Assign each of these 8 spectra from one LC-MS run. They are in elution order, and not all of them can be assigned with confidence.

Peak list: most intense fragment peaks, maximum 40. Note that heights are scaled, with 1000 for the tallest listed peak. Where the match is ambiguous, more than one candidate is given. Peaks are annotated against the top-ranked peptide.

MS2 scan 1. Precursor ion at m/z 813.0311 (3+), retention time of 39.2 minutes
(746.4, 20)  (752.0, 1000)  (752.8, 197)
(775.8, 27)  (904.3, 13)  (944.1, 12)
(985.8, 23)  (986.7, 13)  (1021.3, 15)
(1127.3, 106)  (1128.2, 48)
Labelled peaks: 985.8 = y15(2+), 1127.3 = y18(2+), 752.0 = y18(3+)
Proposed peptides: {"LAPDAYNNQIEYEHRAPEC[Trioxidation]R": "long shot"}

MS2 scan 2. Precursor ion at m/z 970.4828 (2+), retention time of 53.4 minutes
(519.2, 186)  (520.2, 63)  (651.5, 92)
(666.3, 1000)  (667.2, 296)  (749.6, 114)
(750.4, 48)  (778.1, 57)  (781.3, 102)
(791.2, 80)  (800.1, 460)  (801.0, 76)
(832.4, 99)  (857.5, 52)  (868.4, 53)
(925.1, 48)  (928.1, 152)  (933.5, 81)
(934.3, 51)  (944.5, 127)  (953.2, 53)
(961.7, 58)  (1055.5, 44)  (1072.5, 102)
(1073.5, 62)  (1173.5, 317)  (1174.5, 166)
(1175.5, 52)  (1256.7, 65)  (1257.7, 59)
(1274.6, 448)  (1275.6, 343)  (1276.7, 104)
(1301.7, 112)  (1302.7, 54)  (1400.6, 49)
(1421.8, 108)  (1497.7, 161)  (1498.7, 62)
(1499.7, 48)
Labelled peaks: 519.2 = y4, 666.3 = y5, 781.3 = y6, 944.5 = y7, 1072.5 = y8, 1173.5 = y9, 1301.7 = y10, 651.5 = y10(2+), 1400.6 = y11, 1497.7 = y12, 800.1 = y13(2+), 857.5 = y14(2+), 868.4 = b8, 1274.6 = b11, 1421.8 = b12, 1055.5 = y8-NH3, 750.4 = b7-NH3, 1256.7 = b11-H2O, 749.6 = y12(2+) or b7-H2O, 520.2 = y4 isotope, 667.2 = y5 isotope, 1073.5 = y8 isotope, 1174.5 = y9 isotope, 1275.6 = b11 isotope, 1302.7 = y10 isotope, 1498.7 = y12 isotope
Proposed peptides: {"LLDTPVKTQYDFPSC[Carbamidomethyl]R": "near certain"}
Monoisotopic mass: 1938.9509 Da
Explained intensity: 82%
Bonds covered: 11 of 15
Protein's organism: Homo sapiens

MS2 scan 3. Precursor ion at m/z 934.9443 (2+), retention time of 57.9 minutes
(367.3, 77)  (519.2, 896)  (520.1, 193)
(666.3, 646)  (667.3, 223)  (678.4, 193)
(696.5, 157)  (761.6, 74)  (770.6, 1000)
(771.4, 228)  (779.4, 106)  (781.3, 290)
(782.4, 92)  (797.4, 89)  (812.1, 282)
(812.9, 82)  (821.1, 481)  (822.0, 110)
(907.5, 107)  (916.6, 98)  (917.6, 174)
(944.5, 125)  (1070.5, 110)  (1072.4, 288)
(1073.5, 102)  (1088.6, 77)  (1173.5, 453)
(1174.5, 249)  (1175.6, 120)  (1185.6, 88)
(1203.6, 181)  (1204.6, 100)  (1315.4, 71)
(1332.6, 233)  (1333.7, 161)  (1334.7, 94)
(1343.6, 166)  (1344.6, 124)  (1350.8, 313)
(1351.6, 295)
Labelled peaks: 519.2 = y4, 666.3 = y5, 781.3 = y6, 944.5 = y7, 1072.4 = y8, 1173.5 = y9, 1343.6 = y10, 770.6 = y12(2+), 821.1 = y13(2+), 696.5 = b6, 797.4 = b7, 1088.6 = b9, 1203.6 = b10, 1350.8 = b11, 761.6 = y12-H2O(2+), 678.4 = b6-H2O, 779.4 = b7-H2O, 907.5 = b8-H2O, 1070.5 = b9-H2O, 1185.6 = b10-H2O, 1332.6 = b11-H2O, 520.1 = y4 isotope, 667.3 = y5 isotope, 782.4 = y6 isotope, 1073.5 = y8 isotope, 1174.5 = y9 isotope, 1204.6 = b10 isotope, 1344.6 = y10 isotope, 1351.6 = b11 isotope
Proposed peptides: {"LDTPVK[Acetyl]TQYDFPSC[Carbamidomethyl]R": "near certain"}
Monoisotopic mass: 1867.8774 Da
Explained intensity: 83%
Bonds covered: 9 of 14
Protein's organism: Homo sapiens

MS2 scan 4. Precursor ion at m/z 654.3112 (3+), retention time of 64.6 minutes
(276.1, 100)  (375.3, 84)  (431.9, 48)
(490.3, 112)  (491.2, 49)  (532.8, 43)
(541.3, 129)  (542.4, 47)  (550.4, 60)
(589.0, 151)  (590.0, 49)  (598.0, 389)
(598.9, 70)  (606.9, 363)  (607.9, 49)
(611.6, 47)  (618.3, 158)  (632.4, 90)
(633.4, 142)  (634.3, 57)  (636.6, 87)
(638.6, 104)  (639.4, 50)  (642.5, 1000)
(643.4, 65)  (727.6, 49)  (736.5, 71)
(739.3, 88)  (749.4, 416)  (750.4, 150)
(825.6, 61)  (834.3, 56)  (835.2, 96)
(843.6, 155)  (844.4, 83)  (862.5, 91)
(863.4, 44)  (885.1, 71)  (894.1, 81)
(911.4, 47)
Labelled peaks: 276.1 = y2, 490.3 = y4, 749.4 = y6, 375.3 = y6(2+), 862.5 = y7, 431.9 = y7(2+), 739.3 = b6, 911.4 = b8, 550.4 = b10(2+), 606.9 = b11(2+), 736.5 = b13(2+), 843.6 = b15(2+), 894.1 = b16(2+), 632.4 = y5-H2O, 633.4 = y5-NH3, 541.3 = b10-H2O(2+), 598.0 = b11-H2O(2+), 491.2 = y4 isotope, 634.3 = y5-NH3 isotope, 750.4 = y6 isotope, 863.4 = y7 isotope
Proposed peptides: {"DLHNMQN[Deamidated]GSTLVC[Carbamidomethyl]TLTR": "very likely"}
Monoisotopic mass: 1959.9142 Da
Explained intensity: 54%
Bonds covered: 7 of 16
Protein's organism: Homo sapiens

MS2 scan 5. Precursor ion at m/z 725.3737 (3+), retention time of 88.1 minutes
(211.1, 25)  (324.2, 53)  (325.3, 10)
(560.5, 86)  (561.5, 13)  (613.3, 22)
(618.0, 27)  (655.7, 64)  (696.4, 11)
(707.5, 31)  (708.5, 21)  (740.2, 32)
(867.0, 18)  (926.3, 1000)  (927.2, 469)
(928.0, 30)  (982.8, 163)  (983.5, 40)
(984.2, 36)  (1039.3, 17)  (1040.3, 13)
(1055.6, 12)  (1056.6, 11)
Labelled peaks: 560.5 = y10(2+), 740.2 = y13(2+), 926.3 = y16(2+), 982.8 = y17(2+), 655.7 = y17(3+), 211.1 = b2, 324.2 = b3, 696.4 = b6, 1055.6 = b9
Proposed peptides: {"PLIPC[Carbamidomethyl]DLMDGRDAFLTLAR": "very likely"}
Monoisotopic mass: 2173.1024 Da
Explained intensity: 66%
Bonds covered: 4 of 18
Protein's organism: Homo sapiens

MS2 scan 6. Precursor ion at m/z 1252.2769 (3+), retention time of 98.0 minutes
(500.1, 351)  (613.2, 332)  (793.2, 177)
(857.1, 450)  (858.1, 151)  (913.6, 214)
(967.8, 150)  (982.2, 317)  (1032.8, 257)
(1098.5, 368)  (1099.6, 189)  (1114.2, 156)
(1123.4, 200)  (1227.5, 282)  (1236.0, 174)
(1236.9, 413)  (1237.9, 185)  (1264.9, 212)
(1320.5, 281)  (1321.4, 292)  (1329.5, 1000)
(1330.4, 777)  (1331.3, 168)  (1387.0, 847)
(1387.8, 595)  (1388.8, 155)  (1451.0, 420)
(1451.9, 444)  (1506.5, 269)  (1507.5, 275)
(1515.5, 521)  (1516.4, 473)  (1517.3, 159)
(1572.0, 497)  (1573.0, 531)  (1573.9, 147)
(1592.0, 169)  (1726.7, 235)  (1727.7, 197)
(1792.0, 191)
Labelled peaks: 793.2 = y14(2+), 857.1 = y16(2+), 913.6 = y17(2+), 982.2 = y18(2+), 1032.8 = y19(2+), 1114.2 = y20(2+), 1236.0 = y22(2+), 1264.9 = y23(2+), 1329.5 = y24(2+), 1387.0 = y25(2+), 1451.0 = y26(2+), 967.8 = y26(3+), 1515.5 = y27(2+), 1572.0 = y28(2+), 500.1 = b4, 613.2 = b5, 1098.5 = b9, 1227.5 = b10, 1726.7 = b31(2+), 1320.5 = y24-H2O(2+) or y24-NH3(2+), 1099.6 = b9 isotope
Proposed peptides: {"C[Carbamidomethyl]VEQ[Ammonia-loss]IIEKDEGPFYTHLGAGPNVAAIREIMEER": "long shot"}

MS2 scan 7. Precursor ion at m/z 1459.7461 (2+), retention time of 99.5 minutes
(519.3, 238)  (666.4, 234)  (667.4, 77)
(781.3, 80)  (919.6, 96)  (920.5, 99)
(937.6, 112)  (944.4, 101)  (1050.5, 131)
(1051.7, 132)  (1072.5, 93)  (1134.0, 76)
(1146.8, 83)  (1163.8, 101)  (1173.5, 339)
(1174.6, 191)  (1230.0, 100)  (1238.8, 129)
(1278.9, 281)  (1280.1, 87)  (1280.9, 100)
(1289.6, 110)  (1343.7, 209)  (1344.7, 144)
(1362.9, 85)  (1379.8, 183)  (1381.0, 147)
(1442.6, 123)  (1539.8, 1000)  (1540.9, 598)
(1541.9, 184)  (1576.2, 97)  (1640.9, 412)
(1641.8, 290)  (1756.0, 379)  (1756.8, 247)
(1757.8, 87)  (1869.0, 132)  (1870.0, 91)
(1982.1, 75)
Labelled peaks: 519.3 = y4, 666.4 = y5, 781.3 = y6, 944.4 = y7, 1072.5 = y8, 1173.5 = y9, 1343.7 = y10, 1442.6 = y11, 1539.8 = y12, 1640.9 = y13, 1756.0 = y14, 1869.0 = y15, 1982.1 = y16, 1134.0 = y18(2+), 1238.8 = y20(2+), 937.6 = b8, 1050.5 = b9, 1163.8 = b10, 1278.9 = b11, 1379.8 = b12, 919.6 = b8-H2O, 920.5 = b8-NH3, 1146.8 = b10-NH3, 1362.9 = b12-NH3, 667.4 = y5 isotope, 1174.6 = y9 isotope, 1344.7 = y10 isotope, 1381.0 = b12 isotope, 1540.9 = y12 isotope, 1641.8 = y13 isotope, 1870.0 = y15 isotope
Proposed peptides: {"LLDTPIK[Acetyl]NLLDTPVK[Acetyl]TQYDFPSC[Carbamidomethyl]R": "very likely"}
Monoisotopic mass: 2917.4895 Da
Explained intensity: 85%
Bonds covered: 15 of 23
Protein's organism: Homo sapiens

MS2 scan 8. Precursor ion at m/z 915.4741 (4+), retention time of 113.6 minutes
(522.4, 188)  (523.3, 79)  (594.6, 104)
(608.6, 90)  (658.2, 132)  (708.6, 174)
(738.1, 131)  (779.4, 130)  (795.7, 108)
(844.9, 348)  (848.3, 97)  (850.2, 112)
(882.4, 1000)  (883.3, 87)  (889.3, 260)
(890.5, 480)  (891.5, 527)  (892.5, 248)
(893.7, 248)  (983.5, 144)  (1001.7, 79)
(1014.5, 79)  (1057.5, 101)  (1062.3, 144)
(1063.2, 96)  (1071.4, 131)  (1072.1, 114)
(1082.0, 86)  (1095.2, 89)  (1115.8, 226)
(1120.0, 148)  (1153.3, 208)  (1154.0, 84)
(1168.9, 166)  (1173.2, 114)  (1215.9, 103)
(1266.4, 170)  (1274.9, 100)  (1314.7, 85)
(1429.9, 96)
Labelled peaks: 848.3 = y15(2+), 1115.8 = y20(2+), 1173.2 = y21(2+), 594.6 = b7, 708.6 = b8, 795.7 = b9, 1215.9 = b13, 1429.9 = b15, 983.5 = b20(2+)
Proposed peptides: {"LIAGPAANSLPPIVDPDPLIPC[Carbamidomethyl]DLMDGRDAFLTLA": "toss-up"}

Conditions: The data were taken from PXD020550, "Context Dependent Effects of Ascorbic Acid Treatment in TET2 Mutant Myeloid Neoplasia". In terms of species, the sample is from Homo sapiens. The study examines how ascorbic acid restores TET2 dioxygenase activity in TET2-mutant myeloid neoplasia and how lysine acetylation of TET2 modulates this effect. These runs are LC-MS/MS analyses of TET2 protein, ectopically expressed in HEK293T cells and immunoprecipitated, to map lysine acetylation sites. The proteins underwent trypsin digestion. For these measurements the instrument was LTQ Orbitrap Elite and fragmentation was done by CID. The fragment scans are low resolution (about ±0.5 m/z).